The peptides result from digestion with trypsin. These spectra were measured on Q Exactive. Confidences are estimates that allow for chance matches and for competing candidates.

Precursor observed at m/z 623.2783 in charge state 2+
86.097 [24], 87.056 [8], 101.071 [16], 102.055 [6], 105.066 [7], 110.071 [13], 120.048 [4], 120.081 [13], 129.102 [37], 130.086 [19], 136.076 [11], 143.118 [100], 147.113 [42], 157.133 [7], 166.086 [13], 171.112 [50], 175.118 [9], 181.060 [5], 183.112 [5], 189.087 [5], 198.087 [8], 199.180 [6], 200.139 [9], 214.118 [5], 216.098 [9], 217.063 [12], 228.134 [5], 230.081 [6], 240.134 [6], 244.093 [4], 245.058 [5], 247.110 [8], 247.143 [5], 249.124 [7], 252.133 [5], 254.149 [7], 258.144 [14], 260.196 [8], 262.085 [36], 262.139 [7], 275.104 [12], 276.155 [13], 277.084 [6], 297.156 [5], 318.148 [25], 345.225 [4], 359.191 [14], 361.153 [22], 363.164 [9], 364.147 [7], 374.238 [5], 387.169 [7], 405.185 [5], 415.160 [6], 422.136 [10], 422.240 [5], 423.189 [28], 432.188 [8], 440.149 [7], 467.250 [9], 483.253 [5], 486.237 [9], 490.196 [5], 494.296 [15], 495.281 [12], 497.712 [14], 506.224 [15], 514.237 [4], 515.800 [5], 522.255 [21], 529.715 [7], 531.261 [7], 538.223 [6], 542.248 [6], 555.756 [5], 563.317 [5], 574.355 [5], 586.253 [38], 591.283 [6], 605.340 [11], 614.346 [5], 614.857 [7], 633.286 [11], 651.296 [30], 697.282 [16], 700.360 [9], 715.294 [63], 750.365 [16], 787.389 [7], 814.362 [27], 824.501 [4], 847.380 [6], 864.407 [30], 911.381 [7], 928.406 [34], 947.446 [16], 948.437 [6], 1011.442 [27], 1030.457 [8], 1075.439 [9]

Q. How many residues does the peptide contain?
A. Residues: 10.

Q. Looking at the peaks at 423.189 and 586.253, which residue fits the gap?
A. Subtraction gives 163.064, which matches the residue mass of tyrosine (Y) (163.063).

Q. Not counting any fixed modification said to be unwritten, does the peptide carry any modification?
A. Yes. On the peptide: oxidation on M3 and oxidation on M8.

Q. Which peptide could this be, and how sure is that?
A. AVM(ox)NVEYM(ox)EK
Reliability: 0.99
Lower-ranked matches: n/a

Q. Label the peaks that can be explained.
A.
immonium N 87.056
immonium E 102.055
y1-18 129.102
y1-17 130.086
immonium Y 136.076
a2 143.118
y1 147.113
b2 171.112
int(NV) 214.118
int(VM(ox)) 247.110
b3-64 254.149
y2-18 258.144
int(M(ox)N) 262.085
y2 276.155
int(M(ox)E) 277.084
b3 318.148
y3-64 359.191
int(VM(ox)N) 361.153
b4-17 415.160
int(EYM(ox)-18) 422.136
y3 423.189
b4 432.188
int(EYM(ox)) 440.149
int(M(ox)NVE) 490.196
y8-64(2+) 506.224
y4-64 522.255
y8-17(2+) 529.715
b5 531.261
y8(2+) 538.223
y4 586.253
y5-64 651.296
y5-18 697.282
y5 715.294
y6-64 750.365
y6 814.362
y7-64 864.407
y7-17 911.381
y7 928.406
y8-64 1011.442
y8 1075.439